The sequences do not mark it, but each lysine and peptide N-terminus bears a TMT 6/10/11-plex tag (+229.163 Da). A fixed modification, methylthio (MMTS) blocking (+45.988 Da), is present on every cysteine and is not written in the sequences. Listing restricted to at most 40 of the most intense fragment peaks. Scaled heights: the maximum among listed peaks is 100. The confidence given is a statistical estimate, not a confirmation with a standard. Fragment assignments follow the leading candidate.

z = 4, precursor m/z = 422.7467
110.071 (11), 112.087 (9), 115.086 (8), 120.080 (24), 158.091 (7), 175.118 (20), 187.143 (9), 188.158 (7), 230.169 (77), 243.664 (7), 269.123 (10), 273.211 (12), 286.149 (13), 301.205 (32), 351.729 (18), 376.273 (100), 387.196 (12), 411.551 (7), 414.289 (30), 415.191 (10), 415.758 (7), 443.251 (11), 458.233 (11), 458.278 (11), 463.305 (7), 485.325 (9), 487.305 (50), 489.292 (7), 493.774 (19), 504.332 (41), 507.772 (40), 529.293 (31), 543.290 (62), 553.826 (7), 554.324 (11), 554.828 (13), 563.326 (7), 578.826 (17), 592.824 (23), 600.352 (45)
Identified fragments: 112.087 is Imm-R-NH3; 230.169 is intact tag; 273.211 is a(1); 286.149 is int. ER; 301.205 is b(1); 376.273 is y(1); 414.289 is b(2); 415.191 is int. ERE; 443.251 is b(6) 2+; 485.325 is b(3); 487.305 is y(2)-NH3; 504.332 is y(2); 507.772 is b(7) 2+; 543.290 is b(8) 2+; 563.326 is precursor 3+; 592.824 is b(9) 2+; 600.352 is b(4)
Peptide candidates:
  ALADEREAVQK 99%
Calculated mass: 1686.9670 Da | Error: -5.5 ppm | Intensity explained: 67% | Cleavages seen: 9 of 10 | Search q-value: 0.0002 | Precursor neutral mass: 1686.958 Da

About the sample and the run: The study's record names Mus musculus and Rattus norvegicus. The digest was prepared with trypsin. Which instrument? Q Exactive HF.